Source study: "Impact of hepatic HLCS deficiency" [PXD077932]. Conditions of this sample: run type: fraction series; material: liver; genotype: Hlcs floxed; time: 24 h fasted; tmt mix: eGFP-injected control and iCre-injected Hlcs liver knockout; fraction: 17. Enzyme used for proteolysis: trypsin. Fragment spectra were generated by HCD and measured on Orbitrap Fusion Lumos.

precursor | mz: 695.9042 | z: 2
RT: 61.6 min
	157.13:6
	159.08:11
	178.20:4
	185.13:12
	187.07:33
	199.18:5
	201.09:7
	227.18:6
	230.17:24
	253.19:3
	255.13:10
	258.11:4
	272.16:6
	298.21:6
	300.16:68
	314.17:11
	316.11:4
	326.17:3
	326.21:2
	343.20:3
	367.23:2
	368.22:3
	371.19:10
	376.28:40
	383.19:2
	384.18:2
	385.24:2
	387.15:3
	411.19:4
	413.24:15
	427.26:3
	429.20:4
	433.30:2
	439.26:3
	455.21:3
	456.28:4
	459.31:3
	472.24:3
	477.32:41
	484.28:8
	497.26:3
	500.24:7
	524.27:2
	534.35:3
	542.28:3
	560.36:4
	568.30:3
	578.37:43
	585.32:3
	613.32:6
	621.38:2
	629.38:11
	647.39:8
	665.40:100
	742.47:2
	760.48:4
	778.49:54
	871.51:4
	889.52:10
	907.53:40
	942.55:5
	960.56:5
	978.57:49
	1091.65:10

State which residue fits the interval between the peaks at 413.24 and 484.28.
A gap of 71.04 fits alanine (A), residue mass 71.04.

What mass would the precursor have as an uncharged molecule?
From (m/z − 1.00728) × 2 we get 1389.794 Da.

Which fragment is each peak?
internal AL-CO 157.13 | a2 159.08 | internal AL 185.13 | b2 187.07 | internal LL-CO 199.18 | internal AE 201.09 | internal LL 227.18 | intact tag 230.17 | a3 272.16 | internal ALL 298.21 | b3 300.16 | internal LAE 314.17 | y1 376.28 | a4 385.24 | b4 413.24 | internal LLAE 427.26 | a5 456.28 | y2-H2O 459.31 | y2 477.32 | b5 484.28 | y3-H2O 560.36 | y3 578.37 | a6 585.32 | b6 613.32 | y10-H2O^2+ 629.38 | y4-H2O 647.39 | y4 665.40 | y5-H2O 760.48 | y5 778.49 | y6-H2O 889.52 | y6 907.53 | y7-H2O 960.56 | y7 978.57 | y8 1091.65

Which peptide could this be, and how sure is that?
* DALLAELSTTK(tmt), probability 99%

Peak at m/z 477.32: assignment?
At m/z 477.32: y2, corresponding to the last 2 residues (TK), charge 1+.

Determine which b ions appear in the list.
b2, b3, b4, b5 and b6.

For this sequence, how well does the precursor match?
The theoretical m/z is 695.9032, which gives an error of +1.5 ppm.

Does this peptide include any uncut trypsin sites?
There are none.